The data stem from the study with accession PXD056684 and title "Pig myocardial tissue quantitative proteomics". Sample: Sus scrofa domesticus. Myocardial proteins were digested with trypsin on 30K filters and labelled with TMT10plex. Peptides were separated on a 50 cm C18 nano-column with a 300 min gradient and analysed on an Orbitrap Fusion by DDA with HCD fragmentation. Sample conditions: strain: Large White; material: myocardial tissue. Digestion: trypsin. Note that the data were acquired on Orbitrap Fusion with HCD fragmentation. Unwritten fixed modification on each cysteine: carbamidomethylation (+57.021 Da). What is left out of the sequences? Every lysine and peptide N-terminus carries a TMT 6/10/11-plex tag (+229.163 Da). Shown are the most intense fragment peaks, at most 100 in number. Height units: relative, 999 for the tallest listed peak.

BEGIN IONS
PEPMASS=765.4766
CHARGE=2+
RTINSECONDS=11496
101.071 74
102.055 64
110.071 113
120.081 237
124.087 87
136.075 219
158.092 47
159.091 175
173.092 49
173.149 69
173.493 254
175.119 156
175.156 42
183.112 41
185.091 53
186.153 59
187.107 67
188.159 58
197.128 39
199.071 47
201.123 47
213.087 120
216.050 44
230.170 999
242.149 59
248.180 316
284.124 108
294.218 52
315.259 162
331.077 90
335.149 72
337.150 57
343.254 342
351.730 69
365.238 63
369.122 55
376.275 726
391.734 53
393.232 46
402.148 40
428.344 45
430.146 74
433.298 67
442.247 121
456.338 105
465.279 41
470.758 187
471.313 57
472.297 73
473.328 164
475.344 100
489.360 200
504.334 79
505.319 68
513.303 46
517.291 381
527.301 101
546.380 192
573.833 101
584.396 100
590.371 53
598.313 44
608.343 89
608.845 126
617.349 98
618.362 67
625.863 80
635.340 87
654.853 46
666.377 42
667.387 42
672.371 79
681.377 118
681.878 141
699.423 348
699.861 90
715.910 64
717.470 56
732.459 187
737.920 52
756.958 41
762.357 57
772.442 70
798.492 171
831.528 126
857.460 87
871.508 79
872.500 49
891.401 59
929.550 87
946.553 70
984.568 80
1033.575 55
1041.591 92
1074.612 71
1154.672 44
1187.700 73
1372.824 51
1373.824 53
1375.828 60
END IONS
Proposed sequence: LIQDVWGIK
Probability: 0.99
Alternatives: none found
Formula: C67[13C]8H122N14[15N]2O17; Calculated mass: 1528.9383 Da; Intensity explained: 40%; Bond coverage: 8 of 8; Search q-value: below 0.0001; Measured neutral mass: 1528.939 Da; Residues the ladder does not order: none
Peaks accounted for: 376.275: y1, 489.360: y2, 546.380: y3, 732.459: y4, 831.528: y5, 946.553: y6, 1074.612: y7, 1187.700: y8, 343.254: b1, 456.338: b2, 584.396: b3, 699.423: b4, 798.492: b5, 984.568: b6, 1041.591: b7, 1154.672: b8, 315.259: a1, 428.344: a2, 756.958: precursor-17(2+), 101.071: Imm-Q, 159.091: Imm-W, 230.170: cleaved tag